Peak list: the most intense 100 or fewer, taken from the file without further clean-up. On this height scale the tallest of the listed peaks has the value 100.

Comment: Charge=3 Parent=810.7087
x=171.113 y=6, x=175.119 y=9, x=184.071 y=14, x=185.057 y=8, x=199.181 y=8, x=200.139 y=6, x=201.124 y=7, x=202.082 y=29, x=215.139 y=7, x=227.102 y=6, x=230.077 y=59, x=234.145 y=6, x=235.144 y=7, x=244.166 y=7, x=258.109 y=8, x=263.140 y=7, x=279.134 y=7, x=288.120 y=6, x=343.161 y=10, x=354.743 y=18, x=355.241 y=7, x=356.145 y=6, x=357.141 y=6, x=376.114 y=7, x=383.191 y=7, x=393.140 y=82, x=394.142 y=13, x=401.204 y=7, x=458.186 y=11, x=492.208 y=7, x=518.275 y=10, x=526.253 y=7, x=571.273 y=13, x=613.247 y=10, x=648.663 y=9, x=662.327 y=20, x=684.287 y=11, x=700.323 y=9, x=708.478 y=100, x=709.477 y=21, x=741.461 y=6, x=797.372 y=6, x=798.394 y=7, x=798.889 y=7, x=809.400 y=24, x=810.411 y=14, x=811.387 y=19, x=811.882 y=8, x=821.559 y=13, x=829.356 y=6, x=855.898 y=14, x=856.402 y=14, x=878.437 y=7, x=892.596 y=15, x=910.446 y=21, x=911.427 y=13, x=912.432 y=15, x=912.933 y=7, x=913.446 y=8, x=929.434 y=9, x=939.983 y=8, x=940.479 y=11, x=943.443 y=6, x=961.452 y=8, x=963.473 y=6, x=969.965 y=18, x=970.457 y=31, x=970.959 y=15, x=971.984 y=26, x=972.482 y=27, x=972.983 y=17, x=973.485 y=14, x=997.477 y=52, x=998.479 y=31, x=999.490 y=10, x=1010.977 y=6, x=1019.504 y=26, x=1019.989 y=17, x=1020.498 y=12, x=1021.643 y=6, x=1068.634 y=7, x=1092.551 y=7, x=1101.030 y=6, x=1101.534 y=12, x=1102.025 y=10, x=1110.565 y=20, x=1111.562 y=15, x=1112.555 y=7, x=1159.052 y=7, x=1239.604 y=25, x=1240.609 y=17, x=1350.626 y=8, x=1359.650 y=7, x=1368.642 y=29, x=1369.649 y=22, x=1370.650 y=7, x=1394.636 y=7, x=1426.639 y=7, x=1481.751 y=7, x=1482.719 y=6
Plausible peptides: {"NDYVDLDNLEEISTFGSHFSK": "99%"}
Theoretical neutral mass: 2429.1023 Da
Precursor error: +0.8 ppm
Explained intensity: 49%
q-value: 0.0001
Observed mass: 2429.104 Da
Order taken from the database: N1-D2, T14-F15, G16-S17, H18-F19, S20-K21
What each peak is:
- 393.140: b3
- 230.077: b2
- 997.477: y9
- 998.479: y9+i
- 1368.642: y12
- 202.082: a2
- 1019.504: y18(2+)
- 1239.604: y11
- 1369.649: y12+i
- 910.446: y8
- 662.327: y6
- 1110.565: y10
- 969.965: y17(2+)
- 1240.609: y11+i
- 1111.562: y10+i
- 912.432: y16(2+)
- 855.898: y15(2+)
- 856.402: y15(2+)+i
- 394.142: b3+i
- 1101.534: y19(2+)+i
- 458.186: int(DLDN)
- 518.275: y4
- 999.490: y9+2i
- 343.161: int(LDN)
- 961.452: y17-NH3(2+)
- 1350.626: y12-H2O
- 201.124: int(IS)
- 798.394: y14(2+)
- 798.889: y14(2+)+i
- 263.140: int(YV)
- 376.114: b3-NH3
- 492.208: b4
- 1370.650: y12+2i
- 1481.751: y13
- 235.144: int(YV-CO)
- 1092.551: y10-H2O
- 912.933: y16(2+)+i
- 1101.030: y19(2+)
- 234.145: y2
- 1010.977: y18-NH3(2+)

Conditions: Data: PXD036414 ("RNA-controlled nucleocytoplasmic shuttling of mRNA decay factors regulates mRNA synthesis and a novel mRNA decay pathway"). The sample originates from Saccharomyces cerevisiae. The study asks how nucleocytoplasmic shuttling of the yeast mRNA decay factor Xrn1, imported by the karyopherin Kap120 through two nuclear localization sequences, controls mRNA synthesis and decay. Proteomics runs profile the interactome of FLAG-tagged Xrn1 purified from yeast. Sample details: treatment: anti-FLAG pull-down (bait Xrn1-FLAG); extract: SDS-PAGE in-gel tryptic digest. Digestion enzyme: trypsin. Instrument: Q Exactive; fragmentation: HCD.